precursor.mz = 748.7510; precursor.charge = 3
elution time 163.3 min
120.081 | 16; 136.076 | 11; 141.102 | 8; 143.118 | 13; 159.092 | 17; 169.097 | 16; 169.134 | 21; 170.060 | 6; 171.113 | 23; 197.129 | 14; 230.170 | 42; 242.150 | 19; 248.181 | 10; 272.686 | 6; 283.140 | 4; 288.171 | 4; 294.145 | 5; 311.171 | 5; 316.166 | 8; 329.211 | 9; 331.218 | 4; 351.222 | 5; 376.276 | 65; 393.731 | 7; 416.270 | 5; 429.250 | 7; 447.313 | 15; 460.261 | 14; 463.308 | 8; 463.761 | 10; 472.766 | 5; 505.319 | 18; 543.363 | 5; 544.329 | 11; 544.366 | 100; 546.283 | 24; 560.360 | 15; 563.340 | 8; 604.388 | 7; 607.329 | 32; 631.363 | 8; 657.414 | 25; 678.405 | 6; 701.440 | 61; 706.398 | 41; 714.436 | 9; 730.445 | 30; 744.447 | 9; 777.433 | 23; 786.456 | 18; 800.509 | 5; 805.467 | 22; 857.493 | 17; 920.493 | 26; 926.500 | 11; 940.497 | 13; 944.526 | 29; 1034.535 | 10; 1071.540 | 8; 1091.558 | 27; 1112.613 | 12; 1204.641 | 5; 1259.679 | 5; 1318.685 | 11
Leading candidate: [+229.1629]-TEFVVDNGLNPVWPAK[+229.1629]
Certainty: 0.99
Could also be: none
Modifications: a TMT 6/10/11-plex tag on the N-terminus and a TMT 6/10/11-plex tag on K16
Elemental formula: C99[13C]8H164N22[15N]2O28
Calculated mass: 2243.2356 Da
Mass error: -2.0 ppm
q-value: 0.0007
Measured neutral mass: 2243.231 Da
Residues the ladder does not order: P11-V12
Assigned peaks:
mz,ion
376.276,y1
447.313,y2
544.366,y3
272.686,y3^2+
730.445,y4
331.218,b1
460.261,b2
607.329,b3
706.398,b4
805.467,b5
920.493,b6
1034.535,b7
1091.558,b8
1204.641,b9
1318.685,b10
678.405,a4
141.102,internal PA-28
143.118,internal GL-28
169.097,internal PA
169.134,internal PV-28
171.113,internal GL
197.129,internal PV
311.171,internal NPV
120.081,imm. F
159.092,imm. W
230.170,intact tag

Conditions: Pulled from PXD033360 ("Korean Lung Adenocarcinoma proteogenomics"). The specimen is from Homo sapiens. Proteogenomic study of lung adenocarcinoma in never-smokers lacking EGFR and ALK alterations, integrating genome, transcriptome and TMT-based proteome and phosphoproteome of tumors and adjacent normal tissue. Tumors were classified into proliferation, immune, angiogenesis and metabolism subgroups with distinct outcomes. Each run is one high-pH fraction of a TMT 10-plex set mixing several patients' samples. Sample conditions: material: lung tissue; clinical group: never-smoker lung adenocarcinoma without EGFR or ALK alteration; extract: tryptic peptides, high-pH reversed-phase fraction, global proteome; fraction: 5. The proteins were cleaved with trypsin. MS2 spectra: HCD, acquired on Q Exactive.